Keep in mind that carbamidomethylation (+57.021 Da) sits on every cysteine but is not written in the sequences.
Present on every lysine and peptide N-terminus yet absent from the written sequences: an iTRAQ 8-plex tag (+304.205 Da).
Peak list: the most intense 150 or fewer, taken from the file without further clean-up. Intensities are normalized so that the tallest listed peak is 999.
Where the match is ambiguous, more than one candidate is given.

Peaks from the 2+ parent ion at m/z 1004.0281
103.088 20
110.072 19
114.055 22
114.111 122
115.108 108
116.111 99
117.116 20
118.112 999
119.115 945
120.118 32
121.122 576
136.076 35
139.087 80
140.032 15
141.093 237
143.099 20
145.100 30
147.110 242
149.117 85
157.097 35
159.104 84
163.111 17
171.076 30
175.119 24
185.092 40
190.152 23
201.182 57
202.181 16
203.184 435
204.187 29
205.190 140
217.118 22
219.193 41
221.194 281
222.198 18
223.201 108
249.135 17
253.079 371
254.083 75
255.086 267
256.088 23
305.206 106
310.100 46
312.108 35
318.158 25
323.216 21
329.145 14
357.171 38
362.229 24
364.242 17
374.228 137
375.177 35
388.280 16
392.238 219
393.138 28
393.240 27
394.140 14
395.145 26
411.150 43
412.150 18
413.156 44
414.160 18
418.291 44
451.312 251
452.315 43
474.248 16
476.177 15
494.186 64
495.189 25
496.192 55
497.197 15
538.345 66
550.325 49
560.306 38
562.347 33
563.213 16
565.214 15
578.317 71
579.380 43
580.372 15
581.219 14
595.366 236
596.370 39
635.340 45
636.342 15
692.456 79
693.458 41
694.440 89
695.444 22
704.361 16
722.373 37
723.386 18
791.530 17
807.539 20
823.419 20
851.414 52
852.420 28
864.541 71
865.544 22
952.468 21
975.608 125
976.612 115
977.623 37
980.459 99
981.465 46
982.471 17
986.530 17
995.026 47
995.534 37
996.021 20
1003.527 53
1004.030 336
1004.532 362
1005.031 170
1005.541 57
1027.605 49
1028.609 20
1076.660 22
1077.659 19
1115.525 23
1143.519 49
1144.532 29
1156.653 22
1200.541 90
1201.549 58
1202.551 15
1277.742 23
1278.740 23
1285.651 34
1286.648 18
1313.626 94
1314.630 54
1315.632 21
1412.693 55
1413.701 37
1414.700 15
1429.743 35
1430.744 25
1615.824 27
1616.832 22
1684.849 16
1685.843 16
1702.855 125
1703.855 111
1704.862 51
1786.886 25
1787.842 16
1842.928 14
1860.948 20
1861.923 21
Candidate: SWGSEEYGLVGSK
Posterior probability: 99%
Alternatives: none in contention
Modified residues: only the fixed ones | Precursor mass error: -7.7 ppm | Explained intensity: 56% | Backbone bonds with an ion: 12 of 12 | Protein: Aminopeptidase NAALADL1 (C7M84_003070, A0A423TP75) | Organism: Penaeus vannamei | Cleavage: one end was not made by the enzyme | Stretches of unproven order: none
Peak labels: reporter ion (114.11) | reporter ion (115.11) | reporter ion (116.11) | reporter ion (117.12) | reporter ion (118.11) | reporter ion (119.12) | reporter ion (120.12) | reporter ion (121.12) | imm(Y) (136.08) | a1+ (364.24) | b1+ (392.24) | b1+ M+1 (393.24) | y1+ (451.31) | y1+ M+1 (452.32) | y2+ (538.35) | a2+ (550.33) | b2-H2O+ (560.31) | b2+ (578.32) | y3+ (595.37) | y3+ M+1 (596.37) | b3+ (635.34) | b3+ M+1 (636.34) | y4+ (694.44) | y4+ M+1 (695.44) | b4-H2O+ (704.36) | b4+ (722.37) | a5+ (823.42) | b5+ (851.41) | b5+ M+1 (852.42) | y6+ (864.54) | y6+ M+1 (865.54) | a6+ (952.47) | b6+ (980.46) | b6+ M+1 (981.47) | b6+ M+2 (982.47) | parent-H2O++ (995.03) | parent-H2O++ M+1 (995.53) | parent++ (1004.03) | parent++ M+1 (1004.53) | parent++ M+2 (1005.03) | parent++ M+3 (1005.54) | y7+ (1027.61) | y7+ M+1 (1028.61) | a7+ (1115.53) | b7+ (1143.52) | b7+ M+1 (1144.53) | y8+ (1156.65) | b8+ (1200.54) | b8+ M+1 (1201.55) | b8+ M+2 (1202.55) | b9+ (1313.63) | b9+ M+1 (1314.63) | b9+ M+2 (1315.63) | b10+ (1412.69) | b10+ M+1 (1413.70) | b10+ M+2 (1414.70) | y11+ (1429.74) | y11+ M+1 (1430.74) | y12+ (1615.82) | y12+ M+1 (1616.83)

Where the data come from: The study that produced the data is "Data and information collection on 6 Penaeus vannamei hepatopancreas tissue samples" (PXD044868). The sample material stems from Penaeus vannamei. Experimental condition: material: hepatopancreas; treatment: white spot syndrome virus infection; time: 12 h post infection. Digestion was done with trypsin. Acquisition instrument: Q Exactive HF.